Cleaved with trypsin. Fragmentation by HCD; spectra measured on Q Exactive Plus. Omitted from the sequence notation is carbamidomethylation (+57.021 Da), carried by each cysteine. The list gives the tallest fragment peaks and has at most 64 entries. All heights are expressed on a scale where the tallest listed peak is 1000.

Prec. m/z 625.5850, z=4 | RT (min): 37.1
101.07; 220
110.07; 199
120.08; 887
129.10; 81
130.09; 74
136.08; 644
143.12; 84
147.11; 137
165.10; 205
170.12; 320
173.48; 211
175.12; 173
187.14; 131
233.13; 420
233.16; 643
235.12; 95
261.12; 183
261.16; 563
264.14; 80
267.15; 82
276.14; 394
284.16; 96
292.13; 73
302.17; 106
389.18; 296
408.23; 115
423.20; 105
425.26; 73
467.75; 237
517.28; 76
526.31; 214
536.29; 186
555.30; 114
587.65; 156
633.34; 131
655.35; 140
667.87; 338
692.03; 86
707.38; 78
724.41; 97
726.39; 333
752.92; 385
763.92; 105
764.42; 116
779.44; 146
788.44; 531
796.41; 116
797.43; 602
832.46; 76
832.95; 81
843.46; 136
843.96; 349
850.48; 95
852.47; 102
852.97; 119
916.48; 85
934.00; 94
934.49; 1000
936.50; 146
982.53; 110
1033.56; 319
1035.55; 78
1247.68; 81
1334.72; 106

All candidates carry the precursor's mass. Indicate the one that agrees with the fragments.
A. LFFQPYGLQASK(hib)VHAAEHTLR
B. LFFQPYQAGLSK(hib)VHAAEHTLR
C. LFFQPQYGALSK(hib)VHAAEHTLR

Candidate B, LFFQPYQAGLSK(hib)VHAAEHTLR.

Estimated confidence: strong
Assigned peaks:
- 101.07: Q immonium
- 110.07: H immonium
- 120.08: F immonium
- 136.08: Y immonium
- 175.12: y1
- 233.13: int PY-CO
- 233.16: a2
- 261.12: int PY
- 261.16: b2
- 276.14: int FQ
- 284.16: int SK(hib)-H2O
- 292.13: int YQ
- 302.17: int SK(hib)
- 389.18: int QPY
- 408.23: b3
- 423.20: int FFQ
- 467.75: y8++
- 517.28: y9++
- 526.31: y4
- 536.29: b4
- 633.34: b5
- 655.35: y5
- 667.87: y11++
- 724.41: y12++
- 726.39: y6
- 752.92: y13++
- 779.44: y14-H2O++
- 788.44: y14++
- 796.41: b6
- 797.43: y7
- 843.46: y15-H2O++
- 843.96: y15-NH3++
- 852.47: y15++
- 852.97: y15++ isotope
- 916.48: y8-H2O
- 934.00: y16++
- 934.49: y8
- 982.53: y17++
- 1033.56: y9
- 1247.68: y10
- 1334.72: y11